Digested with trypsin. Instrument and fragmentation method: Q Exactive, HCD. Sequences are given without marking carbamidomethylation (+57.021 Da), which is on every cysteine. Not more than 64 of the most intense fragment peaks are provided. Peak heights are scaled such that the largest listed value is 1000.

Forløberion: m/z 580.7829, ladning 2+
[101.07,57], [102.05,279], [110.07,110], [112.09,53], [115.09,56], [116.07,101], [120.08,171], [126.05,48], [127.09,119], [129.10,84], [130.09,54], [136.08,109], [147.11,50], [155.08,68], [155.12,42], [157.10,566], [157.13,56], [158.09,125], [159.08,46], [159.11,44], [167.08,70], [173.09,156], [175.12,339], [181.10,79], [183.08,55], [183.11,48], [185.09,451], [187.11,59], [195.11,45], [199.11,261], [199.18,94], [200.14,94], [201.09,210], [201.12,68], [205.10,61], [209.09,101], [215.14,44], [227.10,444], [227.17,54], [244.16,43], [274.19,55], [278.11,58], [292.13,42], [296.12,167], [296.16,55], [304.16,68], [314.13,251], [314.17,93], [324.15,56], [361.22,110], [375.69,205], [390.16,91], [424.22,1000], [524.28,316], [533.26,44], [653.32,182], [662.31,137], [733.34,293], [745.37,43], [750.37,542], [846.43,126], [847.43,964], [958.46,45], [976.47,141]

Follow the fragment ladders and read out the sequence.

For the precursor at m/z 580.7829 in charge state 2+, the neutral mass is 1159.551 Da.

Start at 19.018 (water plus a proton) and follow the y series from the C-terminus:
y1 175.12: +156.10 = R
y2 274.19: +99.07 = V
y3 361.22: +87.03 = S
y4 524.28: +163.06 = Y
y5 653.32: +129.04 = E
y6 750.37: +97.05 = P
y7 847.43: +97.06 = P
y8 976.47: +129.04 = E
Remaining mass between the last y ion and MH+: 184.09 = a gap that could be P + S

Start at 1.007 (a proton) and follow the b series from the N-terminus:
b2 185.09: +184.08 = a gap that could be P + S
b3 314.13: +129.04 = E

These singly charged ions give only part of the sequence: (184.08 Da)EPPEYSVR.

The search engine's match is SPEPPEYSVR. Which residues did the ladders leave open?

184.08: SP, 184.085 by calculation
Calculated mass 1159.551 Da; observed 1159.551 Da.

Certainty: 99%
Explained peaks: [(102.05, "imm(E)"), (112.09, "imm(R-17)"), (136.08, "imm(Y)"), (157.10, "a2"), (158.09, "y1-17"), (159.11, "int(SV-28)"), (167.08, "b2-18"), (175.12, "y1"), (185.09, "b2"), (187.11, "int(SV)"), (195.11, "int(PP)"), (199.11, "int(PE-28)"), (209.09, "int(PE-18)"), (227.10, "int(PE)"), (274.19, "y2"), (296.12, "b3-18"), (314.13, "b3"), (324.15, "int(PEP)"), (361.22, "y3"), (375.69, "y6^2"), (390.16, "int(PEY)"), (424.22, "y7^2"), (524.28, "y4"), (653.32, "y5"), (733.34, "y6-17"), (750.37, "y6"), (847.43, "y7"), (958.46, "y8-18"), (976.47, "y8")]